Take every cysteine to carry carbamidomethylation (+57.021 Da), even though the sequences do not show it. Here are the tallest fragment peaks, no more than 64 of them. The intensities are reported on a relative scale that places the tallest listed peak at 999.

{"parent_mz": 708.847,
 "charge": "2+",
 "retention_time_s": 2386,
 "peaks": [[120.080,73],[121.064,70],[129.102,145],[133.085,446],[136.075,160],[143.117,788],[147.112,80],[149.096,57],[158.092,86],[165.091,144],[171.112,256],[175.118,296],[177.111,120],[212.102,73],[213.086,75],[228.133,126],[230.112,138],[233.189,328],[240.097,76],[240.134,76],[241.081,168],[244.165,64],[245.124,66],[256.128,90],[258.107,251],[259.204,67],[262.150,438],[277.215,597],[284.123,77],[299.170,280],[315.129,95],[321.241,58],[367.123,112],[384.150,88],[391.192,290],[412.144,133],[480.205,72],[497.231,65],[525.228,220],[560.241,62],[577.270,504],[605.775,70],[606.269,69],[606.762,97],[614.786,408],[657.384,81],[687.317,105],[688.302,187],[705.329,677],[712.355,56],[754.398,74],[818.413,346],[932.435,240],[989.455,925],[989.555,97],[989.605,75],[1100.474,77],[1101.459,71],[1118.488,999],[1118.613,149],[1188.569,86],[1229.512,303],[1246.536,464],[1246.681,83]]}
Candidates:
* AVQEGNIQWESR, probability 99%
PTMs: none | Monoisotopic mass: 1415.6793 Da | Explained intensity: 38% | Backbone bonds with an ion: 8 of 11 | Source protein: F-box only protein 42 (FBXO42, Q6P3S6) | Location: 96-107 | Protein's organism: Homo sapiens | Order not shown by the fragments: A1-V2, E4-N6
Fragment annotation:
a2 143.12
y5 705.33
y4 577.27
y2 262.15
y10-H2O++ 614.79
y6 818.41
y1 175.12
y3 391.19
b3 299.17
b2 171.11
y5-NH3 688.30
y5-H2O 687.32
internal QEG 315.13
y1-NH3 158.09
y2-NH3 245.12
y4-NH3 560.24
b7 712.36

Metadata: Sample source (organism): Homo sapiens. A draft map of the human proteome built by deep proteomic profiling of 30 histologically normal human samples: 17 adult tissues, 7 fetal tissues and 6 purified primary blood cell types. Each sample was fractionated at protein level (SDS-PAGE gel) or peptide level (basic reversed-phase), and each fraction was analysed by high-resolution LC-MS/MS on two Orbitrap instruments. The sample: clinical group: histologically normal; time: adult; material: CD8+ T cells; extract: basic reversed-phase peptide fractionation; method: basic reversed-phase fractionation, LTQ Orbitrap Elite; fraction: 26. Enzyme: trypsin. The data were collected using HCD fragmentation.